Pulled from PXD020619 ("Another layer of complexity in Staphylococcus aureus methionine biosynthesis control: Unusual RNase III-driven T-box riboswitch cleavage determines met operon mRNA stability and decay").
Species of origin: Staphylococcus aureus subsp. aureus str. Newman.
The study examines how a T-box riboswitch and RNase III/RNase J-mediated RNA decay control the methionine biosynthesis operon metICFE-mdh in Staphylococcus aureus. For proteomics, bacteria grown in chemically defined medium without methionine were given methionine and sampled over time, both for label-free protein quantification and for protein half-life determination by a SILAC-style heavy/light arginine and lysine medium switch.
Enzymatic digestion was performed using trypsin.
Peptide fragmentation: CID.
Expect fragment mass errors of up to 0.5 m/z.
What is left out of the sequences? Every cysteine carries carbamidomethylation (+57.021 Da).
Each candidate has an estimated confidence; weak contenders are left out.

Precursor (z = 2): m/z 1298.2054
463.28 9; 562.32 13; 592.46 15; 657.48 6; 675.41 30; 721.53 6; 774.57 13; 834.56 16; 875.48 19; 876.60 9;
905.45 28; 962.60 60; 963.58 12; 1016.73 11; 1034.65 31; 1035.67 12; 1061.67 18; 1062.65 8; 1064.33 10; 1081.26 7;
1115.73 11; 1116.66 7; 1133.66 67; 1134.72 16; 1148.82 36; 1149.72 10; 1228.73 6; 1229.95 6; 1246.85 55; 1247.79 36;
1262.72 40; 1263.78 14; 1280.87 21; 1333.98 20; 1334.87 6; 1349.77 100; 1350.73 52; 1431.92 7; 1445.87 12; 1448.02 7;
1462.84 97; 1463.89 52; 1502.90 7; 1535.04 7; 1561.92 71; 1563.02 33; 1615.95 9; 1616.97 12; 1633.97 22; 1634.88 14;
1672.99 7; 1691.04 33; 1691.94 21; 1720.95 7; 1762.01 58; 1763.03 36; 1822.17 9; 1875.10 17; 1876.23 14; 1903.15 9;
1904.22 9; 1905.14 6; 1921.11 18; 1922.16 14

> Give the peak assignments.
| m/z | ion |
|---|---|
| 463.28 | y3 |
| 562.32 | y4 |
| 592.46 | b5 |
| 657.48 | y5-18 |
| 675.41 | y5 |
| 721.53 | b6 |
| 774.57 | y6 |
| 834.56 | b7 |
| 875.48 | y7 |
| 876.60 | y7 iso1 |
| 905.45 | b8 |
| 962.60 | y8 |
| 963.58 | y8 iso1 |
| 1016.73 | b9-18 |
| 1034.65 | b9 |
| 1035.67 | b9 iso1 |
| 1061.67 | y9 |
| 1062.65 | y9 iso1 |
| 1115.73 | b10-18 |
| 1133.66 | b10 |
| 1134.72 | b10 iso1 |
| 1148.82 | y10 |
| 1149.72 | y10 iso1 |
| 1228.73 | b11-18 |
| 1246.85 | b11 |
| 1247.79 | b11 iso1 |
| 1262.72 | y11 |
| 1263.78 | y11 iso1 |
| 1349.77 | y12 |
| 1350.73 | y12 iso1 |
| 1445.87 | y13-17 |
| 1448.02 | b13 |
| 1462.84 | y13 |
| 1463.89 | y13 iso1 |
| 1535.04 | b14 |
| 1561.92 | y14 |
| 1563.02 | y14 iso1 |
| 1615.95 | b15-18 |
| 1616.97 | b15-17 |
| 1633.97 | b15 |
| 1634.88 | b15 iso1 |
| 1672.99 | y15-18 |
| 1691.04 | y15 |
| 1691.94 | y15 iso1 |
| 1720.95 | b16 |
| 1762.01 | y16 |
| 1763.03 | y16 iso1 |
| 1822.17 | b17 |
| 1875.10 | y17 |
| 1876.23 | y17 iso1 |
| 1903.15 | b18-18 |
| 1904.22 | b18-18 iso1 |
| 1921.11 | b18 |
| 1922.16 | b18 iso1 |

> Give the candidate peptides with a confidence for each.
K[+8.0142]QLVDEIAEVLSNSVSTVIVDYR[+10.0083] (prob. 0.99)

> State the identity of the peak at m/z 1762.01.
The ion y16 gives the peak at m/z 1762.01; it corresponds to the last 16 residues (AEVLSNSVSTVIVDYR), charge 1+.

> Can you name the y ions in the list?
y3, y4, y5, y6, y7, y8, y9, y10, y11, y12, y13, y14, y15, y16 and y17.